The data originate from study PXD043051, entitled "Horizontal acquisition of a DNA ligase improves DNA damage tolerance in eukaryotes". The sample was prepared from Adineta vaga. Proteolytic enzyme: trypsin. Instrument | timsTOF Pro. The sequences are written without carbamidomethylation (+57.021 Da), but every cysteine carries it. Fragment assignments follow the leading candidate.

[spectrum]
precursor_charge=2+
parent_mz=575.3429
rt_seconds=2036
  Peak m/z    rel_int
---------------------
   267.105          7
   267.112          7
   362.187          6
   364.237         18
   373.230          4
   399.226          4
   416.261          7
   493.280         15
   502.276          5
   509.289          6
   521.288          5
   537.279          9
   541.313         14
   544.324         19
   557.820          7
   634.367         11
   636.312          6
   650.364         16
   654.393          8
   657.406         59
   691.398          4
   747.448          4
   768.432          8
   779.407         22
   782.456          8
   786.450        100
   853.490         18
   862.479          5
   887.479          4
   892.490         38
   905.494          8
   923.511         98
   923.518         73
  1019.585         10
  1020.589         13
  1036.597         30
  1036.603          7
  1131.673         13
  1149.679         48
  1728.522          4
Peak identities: 416.261 (y_3 +QLR), 544.324 (y_4 +Q), 657.406 (y_5 +L), 786.450 (y_6 +E), 923.511 (y_7 +H), 1036.597 (y_8 +L), 364.237 (b_3 +LLH), 493.280 (b_4 +E), 862.479 (b_7 +LQQ), 768.432 (y_6-H2O), 905.494 (y_7-H2O), 1149.679 (p), 267.112 (int. HE)
What it could be:
- LLHELQQLR, confident
Modifications: none
Calculated monoisotopic mass: 1148.6666 Da
Share of listed intensity explained: 56%
Bond coverage: 7 of 8
Order taken from the database: L8-R9
Likely also present: MKLELAQYR, charge 2, m/z 576.32; its peaks: 373.230 (b_3), 502.276 (b_4), 537.279 (y_4), 650.364 (y_5), 779.407 (y_6), 892.490 (y_7), 1020.589 (y_8)